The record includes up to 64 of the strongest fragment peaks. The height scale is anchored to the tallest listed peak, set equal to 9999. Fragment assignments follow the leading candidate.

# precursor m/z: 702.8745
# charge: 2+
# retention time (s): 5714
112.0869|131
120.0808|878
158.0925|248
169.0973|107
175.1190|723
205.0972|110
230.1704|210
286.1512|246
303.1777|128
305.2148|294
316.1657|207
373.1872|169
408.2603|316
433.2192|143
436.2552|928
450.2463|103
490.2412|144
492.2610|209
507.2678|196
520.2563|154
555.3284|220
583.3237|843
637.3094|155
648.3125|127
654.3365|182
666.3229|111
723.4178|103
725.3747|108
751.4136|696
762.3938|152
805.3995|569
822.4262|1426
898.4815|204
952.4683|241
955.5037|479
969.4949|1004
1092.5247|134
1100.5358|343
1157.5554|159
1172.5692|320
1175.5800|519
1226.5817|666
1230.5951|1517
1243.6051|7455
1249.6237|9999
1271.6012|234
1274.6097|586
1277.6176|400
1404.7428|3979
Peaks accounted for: 112.0869 (Imm-R-NH3), 120.0808 (Imm-F), 158.0925 (y1-NH3+), 175.1190 (y1+), 286.1512 (y3-NH3+), 303.1777 (y3+), 305.2148 (tag ion), 316.1657 (internal-FPA), 373.1872 (internal-PAFG), 408.2603 (a1+), 433.2192 (y4-NH3+), 436.2552 (b1+), 450.2463 (y4+), 490.2412 (y5-NH3+), 507.2678 (y5+), 520.2563 (internal-PAFGF), 555.3284 (a2+), 583.3237 (b2+), 637.3094 (y6-NH3+), 654.3365 (y6+), 723.4178 (a4+), 725.3747 (y7+), 751.4136 (b4+), 805.3995 (y8-NH3+), 822.4262 (y8+), 898.4815 (b5+), 952.4683 (y9-NH3+), 955.5037 (b6+), 969.4949 (y9+), 1404.7428 (parent+)
ID: [TMTpro]-MFPAFGFGAR, very high, 99%
PTMs: a TMTpro tag on the N-terminus
Calculated monoisotopic mass: 1403.7345 Da
Precursor mass error: -0.0 ppm
Protein: Copine 4 (Cpne4, A0ABK0LVU1)
Location: 375-384
Neutral mass: 1403.734 Da

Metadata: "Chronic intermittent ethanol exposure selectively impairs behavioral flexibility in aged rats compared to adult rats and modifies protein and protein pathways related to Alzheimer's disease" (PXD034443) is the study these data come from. Species of origin: Rattus norvegicus. Conditions of this sample: material: hippocampus; time: young adult (8 weeks old at start); tmt mix: ethanol gavage and water gavage rats; fraction: 2. Proteolysis was carried out with trypsin. Acquired on Q Exactive HF.